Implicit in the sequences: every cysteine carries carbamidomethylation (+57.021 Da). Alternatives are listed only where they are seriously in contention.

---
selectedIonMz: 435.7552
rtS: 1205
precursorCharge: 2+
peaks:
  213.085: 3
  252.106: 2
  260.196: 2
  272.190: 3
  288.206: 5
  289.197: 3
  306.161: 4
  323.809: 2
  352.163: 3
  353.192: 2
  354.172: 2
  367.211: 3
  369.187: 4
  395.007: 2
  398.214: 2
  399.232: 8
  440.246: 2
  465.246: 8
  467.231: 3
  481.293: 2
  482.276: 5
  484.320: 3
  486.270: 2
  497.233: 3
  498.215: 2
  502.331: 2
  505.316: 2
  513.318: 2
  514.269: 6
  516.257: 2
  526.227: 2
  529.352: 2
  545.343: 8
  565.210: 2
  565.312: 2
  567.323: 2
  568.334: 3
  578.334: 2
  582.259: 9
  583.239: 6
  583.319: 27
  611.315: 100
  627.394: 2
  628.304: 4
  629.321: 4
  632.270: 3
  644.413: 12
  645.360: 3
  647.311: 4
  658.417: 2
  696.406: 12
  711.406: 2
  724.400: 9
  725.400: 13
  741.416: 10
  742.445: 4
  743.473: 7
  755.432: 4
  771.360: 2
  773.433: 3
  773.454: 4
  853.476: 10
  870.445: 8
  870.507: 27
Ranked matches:
#1 PDRLEIK (0.98)
Mods: none; Elemental formula: C38H67N11O12; Calculated mass: 869.4971 Da; Intensity explained: 56%; Backbone bonds with an ion: 6 of 6; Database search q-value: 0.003; Protein match: Large ribosomal subunit protein bL33 (rpmG, A5F9Z0); Species: Flavobacterium johnsoniae; Stretches of unproven order: none
Explained peaks: 260.20 = y2, 502.33 = y4, 658.42 = y5, 773.45 = y6, 213.09 = b2, 369.19 = b3, 482.28 = b4, 611.32 = b5, 306.16 = b5(2+), 724.40 = b6, 484.32 = y4-18, 755.43 = y6-18, 352.16 = b3-17, 465.25 = b4-17, 583.32 = a5, 696.41 = a6, 870.51 = precursor, 399.23 = int(RLE)

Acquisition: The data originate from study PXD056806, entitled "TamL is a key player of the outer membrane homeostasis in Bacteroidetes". The sample originates from Flavobacterium johnsoniae. Sample details: medium: CYE medium. Proteolytic enzyme: trypsin. Instrument for these spectra: timsTOF Pro.